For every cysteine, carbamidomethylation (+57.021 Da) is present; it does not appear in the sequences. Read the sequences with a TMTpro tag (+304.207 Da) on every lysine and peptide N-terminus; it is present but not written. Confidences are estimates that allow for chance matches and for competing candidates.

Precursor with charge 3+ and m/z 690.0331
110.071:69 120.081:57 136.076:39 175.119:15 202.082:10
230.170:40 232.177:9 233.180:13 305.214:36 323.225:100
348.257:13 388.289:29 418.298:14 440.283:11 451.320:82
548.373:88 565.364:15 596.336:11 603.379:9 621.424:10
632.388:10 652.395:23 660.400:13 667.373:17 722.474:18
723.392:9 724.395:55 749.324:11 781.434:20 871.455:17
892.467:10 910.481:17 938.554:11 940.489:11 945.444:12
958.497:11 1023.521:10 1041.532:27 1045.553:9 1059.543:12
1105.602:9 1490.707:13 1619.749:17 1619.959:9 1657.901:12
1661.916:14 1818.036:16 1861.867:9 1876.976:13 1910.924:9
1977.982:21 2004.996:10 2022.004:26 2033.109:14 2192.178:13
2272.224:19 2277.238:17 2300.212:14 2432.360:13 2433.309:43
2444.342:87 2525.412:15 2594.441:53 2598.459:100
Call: QYAGFSTVEESNK, confident
Molecular formula: C79[13C]14H144N18[15N]4O30
Theoretical neutral mass: 2067.0770 Da
Bonds covered: 11 of 12
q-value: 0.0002
Protein match: Methylmalonyl-CoA mutase, mitochondrial (Mmut, D3ZKG1)
Peak annotations: 451.32 is y1+, 565.36 is y2+, 652.40 is y3+, 781.43 is y4+, 910.48 is y5+, 596.34 is b2+, 667.37 is b3+, 724.40 is b4+, 871.46 is b5+, 958.50 is b6+, 1059.54 is b7+, 892.47 is y5-H2O+, 940.49 is b6-H2O+, 1041.53 is b7-H2O+, 120.08 is immonium F, 136.08 is immonium Y, 305.21 is intact tag

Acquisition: Taxonomy: Rattus norvegicus. Sample details: material: hippocampus; time: young adult (8 weeks old at start); tmt mix: ethanol gavage and water gavage rats; fraction: 23. Digestion: trypsin. Analysis was carried out on Q Exactive HF.